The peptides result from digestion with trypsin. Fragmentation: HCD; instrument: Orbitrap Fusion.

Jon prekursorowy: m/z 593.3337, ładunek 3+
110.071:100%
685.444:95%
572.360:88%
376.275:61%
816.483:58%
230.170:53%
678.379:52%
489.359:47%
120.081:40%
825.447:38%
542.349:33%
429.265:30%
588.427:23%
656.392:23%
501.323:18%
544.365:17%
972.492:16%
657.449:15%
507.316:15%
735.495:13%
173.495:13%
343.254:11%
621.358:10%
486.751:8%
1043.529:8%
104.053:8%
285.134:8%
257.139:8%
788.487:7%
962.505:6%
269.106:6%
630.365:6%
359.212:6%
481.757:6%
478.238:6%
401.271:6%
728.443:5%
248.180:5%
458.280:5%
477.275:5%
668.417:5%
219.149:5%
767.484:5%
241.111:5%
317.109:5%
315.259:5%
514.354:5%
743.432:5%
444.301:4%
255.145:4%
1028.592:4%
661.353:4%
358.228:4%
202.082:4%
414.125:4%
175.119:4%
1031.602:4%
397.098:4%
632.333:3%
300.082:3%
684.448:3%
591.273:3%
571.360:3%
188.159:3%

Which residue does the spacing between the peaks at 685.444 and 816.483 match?
Peak-to-peak difference 131.039; matches methionine (M), residue mass 131.040.

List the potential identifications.
1. [TMT6plex]-LTGAIMHFGNMK[TMT6plex] (0.99)

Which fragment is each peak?
y1 +K[TMT6plex]	376.275
y2 +M	507.316
y3 +N	621.358
y4 +G	678.379
y5 +F	825.447
y6 +H	962.505
y6^2	481.757
b1 +[TMT6plex]-L	343.254
b2 +T	444.301
b3 +G	501.323
b4 +A	572.360
b5 +I	685.444
b6 +M	816.483
b7^2 +H	477.275
y4-17	661.353
a1	315.259
a4	544.365
a5	657.449
a6	788.487
internal MH-28	241.111
internal HF-28	257.139
internal MH	269.106
internal HF	285.134
imm M	104.053
imm H	110.071
imm F	120.081
tag ion	230.170
Probably mixed in: [TMT6plex]-AGALNSNDAFVLK[TMT6plex] (3+), giving b2 358.228, b3 429.265, y2 489.359, b4 542.349, y3 588.427, b5 656.392, y4 735.495, b8 972.492, b9 1043.529